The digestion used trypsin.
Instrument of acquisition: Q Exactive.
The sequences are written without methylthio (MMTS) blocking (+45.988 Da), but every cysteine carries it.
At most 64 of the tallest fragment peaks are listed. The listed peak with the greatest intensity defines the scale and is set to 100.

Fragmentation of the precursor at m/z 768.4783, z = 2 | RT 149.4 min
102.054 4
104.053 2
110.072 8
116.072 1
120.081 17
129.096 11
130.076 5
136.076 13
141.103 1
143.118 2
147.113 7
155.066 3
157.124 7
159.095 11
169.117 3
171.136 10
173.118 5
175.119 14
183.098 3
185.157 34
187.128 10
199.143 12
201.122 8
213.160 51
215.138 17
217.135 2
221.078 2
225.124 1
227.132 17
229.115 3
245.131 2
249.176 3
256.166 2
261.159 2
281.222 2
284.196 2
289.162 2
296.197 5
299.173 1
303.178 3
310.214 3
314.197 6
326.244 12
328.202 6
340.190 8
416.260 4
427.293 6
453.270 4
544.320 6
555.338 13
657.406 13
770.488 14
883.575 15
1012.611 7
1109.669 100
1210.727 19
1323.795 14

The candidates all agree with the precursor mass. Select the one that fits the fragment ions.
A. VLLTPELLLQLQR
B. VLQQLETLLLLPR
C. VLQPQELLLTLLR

A fits best.

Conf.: very high
Explained peaks:
- immonium E, 102.054
- y1, 175.119
- b2, 213.160
- int LT, 215.138
- y2, 303.178
- b3, 326.244
- y3, 416.260
- b4, 427.293
- int PELL, 453.270
- y4, 544.320
- y9²⁺, 555.338
- y5, 657.406
- y6, 770.488
- y7, 883.575
- y8, 1012.611
- y9, 1109.669
- y10, 1210.727
- y11, 1323.795